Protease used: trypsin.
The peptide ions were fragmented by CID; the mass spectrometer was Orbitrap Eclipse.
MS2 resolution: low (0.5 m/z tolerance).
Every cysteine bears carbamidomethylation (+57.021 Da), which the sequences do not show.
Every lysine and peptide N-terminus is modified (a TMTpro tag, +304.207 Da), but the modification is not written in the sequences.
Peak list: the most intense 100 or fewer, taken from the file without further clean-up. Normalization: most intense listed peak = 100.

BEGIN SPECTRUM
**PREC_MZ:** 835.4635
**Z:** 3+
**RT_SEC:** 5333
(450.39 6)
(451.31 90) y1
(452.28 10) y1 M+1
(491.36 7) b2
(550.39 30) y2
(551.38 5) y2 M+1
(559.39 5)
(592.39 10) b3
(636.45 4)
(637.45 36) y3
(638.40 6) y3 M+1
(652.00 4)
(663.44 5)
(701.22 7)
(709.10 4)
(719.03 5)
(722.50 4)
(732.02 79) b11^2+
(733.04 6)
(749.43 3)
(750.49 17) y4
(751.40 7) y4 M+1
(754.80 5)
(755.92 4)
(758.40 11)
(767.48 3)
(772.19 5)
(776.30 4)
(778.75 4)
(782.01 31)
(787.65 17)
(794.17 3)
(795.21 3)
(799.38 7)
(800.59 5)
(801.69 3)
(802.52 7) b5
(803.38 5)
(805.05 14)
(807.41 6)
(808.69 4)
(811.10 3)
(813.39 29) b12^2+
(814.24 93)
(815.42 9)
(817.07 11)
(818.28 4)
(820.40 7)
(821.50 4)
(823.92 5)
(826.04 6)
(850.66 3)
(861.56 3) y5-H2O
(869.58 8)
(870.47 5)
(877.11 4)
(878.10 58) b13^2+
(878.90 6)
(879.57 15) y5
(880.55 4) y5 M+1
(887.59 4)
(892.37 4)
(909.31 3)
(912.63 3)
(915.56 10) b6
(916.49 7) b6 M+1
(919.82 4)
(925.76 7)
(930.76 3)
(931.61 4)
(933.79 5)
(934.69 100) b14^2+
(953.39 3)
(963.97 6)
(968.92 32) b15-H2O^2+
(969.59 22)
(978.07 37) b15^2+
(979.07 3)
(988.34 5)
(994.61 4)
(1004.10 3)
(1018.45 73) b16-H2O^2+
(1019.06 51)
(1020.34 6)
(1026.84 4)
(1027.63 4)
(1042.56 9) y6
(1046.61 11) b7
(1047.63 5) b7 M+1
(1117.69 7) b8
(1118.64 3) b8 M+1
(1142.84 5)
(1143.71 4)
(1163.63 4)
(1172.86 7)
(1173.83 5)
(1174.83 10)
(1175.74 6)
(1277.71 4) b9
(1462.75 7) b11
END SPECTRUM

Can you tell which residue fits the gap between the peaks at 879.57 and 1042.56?
That is a gap of 162.99, so it matches tyrosine (Y) (residue mass 163.06).

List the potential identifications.
SVTPLLMACNAYELSVK (99%)

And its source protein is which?
SURP and G-patch domain-containing protein 2 (SUGP2, Q8IX01), residues 439 to 455.